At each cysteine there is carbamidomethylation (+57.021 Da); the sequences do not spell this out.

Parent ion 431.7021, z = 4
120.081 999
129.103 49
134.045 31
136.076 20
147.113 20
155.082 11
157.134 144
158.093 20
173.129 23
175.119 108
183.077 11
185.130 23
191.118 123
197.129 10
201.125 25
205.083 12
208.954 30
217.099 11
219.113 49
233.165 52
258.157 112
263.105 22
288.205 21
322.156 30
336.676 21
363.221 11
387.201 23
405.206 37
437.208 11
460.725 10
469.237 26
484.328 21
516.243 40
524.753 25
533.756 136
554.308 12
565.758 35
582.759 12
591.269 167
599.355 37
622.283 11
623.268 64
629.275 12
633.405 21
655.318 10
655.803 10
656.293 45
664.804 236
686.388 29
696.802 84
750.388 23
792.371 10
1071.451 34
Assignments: 175.119 = y1, 322.156 = y2, 437.208 = y6²⁺, 565.758 = y8²⁺, 623.268 = y9²⁺, 696.802 = y10²⁺, 219.113 = b2, 158.093 = y1-NH3, 258.157 = y2-CH4SO, 387.201 = y3-CH4SO, 217.099 = y3-H2O²⁺, 516.243 = y4-CH4SO, 405.206 = y6-CH4SO²⁺, 533.756 = y8-CH4SO²⁺, 591.269 = y9-CH4SO²⁺, 664.804 = y10-CH4SO²⁺, 191.118 = a2, 157.134 = int(AL-CO), 185.130 = int(AL), 263.105 = int(FD), 120.081 = immonium F
Best candidate: FALFDEQHREEM[+15.9949]R - confident
Explained intensity: 78%
Protein: Transcription initiation factor TFIID subunit 1 (TAF1, P21675)
Organism: Homo sapiens
Precursor neutral mass: 1722.779 Da
Order taken from the database: F1-A2, E6-Q7, H8-E11

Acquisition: The sample material stems from Homo sapiens. Sample conditions: strain: Flp-In T-REx HEK293; material: cell lysate; genotype: stable expression of EGFP-CALCOCO1; treatment: bait: EGFP-CALCOCO1; extract: GFP immunoprecipitate. The protease used was trypsin. Acquisition: HCD on Q Exactive.